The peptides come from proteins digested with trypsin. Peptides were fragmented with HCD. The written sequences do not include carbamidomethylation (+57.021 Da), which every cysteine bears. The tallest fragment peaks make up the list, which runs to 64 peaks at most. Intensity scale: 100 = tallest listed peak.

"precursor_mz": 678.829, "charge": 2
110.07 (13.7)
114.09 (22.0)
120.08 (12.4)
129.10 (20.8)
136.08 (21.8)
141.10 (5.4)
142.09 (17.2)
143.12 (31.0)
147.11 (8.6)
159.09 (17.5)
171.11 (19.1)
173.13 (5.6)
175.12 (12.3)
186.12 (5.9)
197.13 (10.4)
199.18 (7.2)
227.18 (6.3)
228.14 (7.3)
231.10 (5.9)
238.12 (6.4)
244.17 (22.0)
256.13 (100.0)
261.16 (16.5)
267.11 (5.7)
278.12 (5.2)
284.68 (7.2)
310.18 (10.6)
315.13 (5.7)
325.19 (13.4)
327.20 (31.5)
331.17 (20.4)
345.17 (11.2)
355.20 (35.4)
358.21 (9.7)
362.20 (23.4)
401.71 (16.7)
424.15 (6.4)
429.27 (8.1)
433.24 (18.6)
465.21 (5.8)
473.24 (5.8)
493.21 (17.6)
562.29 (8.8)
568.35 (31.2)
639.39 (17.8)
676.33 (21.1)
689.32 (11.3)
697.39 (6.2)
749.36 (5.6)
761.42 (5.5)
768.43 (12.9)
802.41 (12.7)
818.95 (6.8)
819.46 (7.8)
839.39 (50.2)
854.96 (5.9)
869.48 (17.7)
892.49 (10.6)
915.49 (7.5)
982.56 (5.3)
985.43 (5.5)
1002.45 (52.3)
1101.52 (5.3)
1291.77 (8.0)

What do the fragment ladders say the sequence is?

From precursor m/z 678.829 and charge 2+, the neutral mass comes to 1355.643 Da.

From a start of water plus a proton (19.018), the y ions read from the C-terminal end:
y1 147.11: +128.09 = K
y 261.16: +114.05 = perhaps N, or G + G
y 362.20: +101.04 = T
y 433.24: +71.04 = A
y 562.29: +129.05 = E
y 676.33: +114.04 = N
y 839.39: +163.06 = Y
y 1002.45: +163.06 = Y
y 1101.52: +99.07 = V
From the last y ion up to MH+: 255.13 = unidentified residues

The b series is read from the N-terminus and starts from a proton (1.007):
b1 142.09: +141.08 = L/I with the terminal +27.99
b2 256.13: +114.04 = N
b3 355.20: +99.07 = V

So far the sequence reads (fo)-LNVYYNEAT[gap 114.05]K, with masses in place of the unread parts. Read L as L or I.

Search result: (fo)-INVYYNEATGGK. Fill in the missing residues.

The gap of 114.05 is GG, calculated 114.043.
The whole peptide comes to 1355.636 Da, against 1355.643 measured.

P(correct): 0.85
Assignments: 114.09: a1 | 129.10: y1-H2O | 136.08: imm Y | 142.09: b1 | 147.11: y1 | 186.12: y2-H2O | 228.14: a2 | 238.12: b2-H2O | 256.13: b2 | 261.16: y3 | 278.12: int. YN | 315.13: int. NEA | 327.20: a3 | 355.20: b3 | 362.20: y4 | 433.24: y5 | 562.29: y6 | 676.33: y7 | 839.39: y8 | 985.43: y9-NH3 | 1002.45: y9 | 1101.52: y10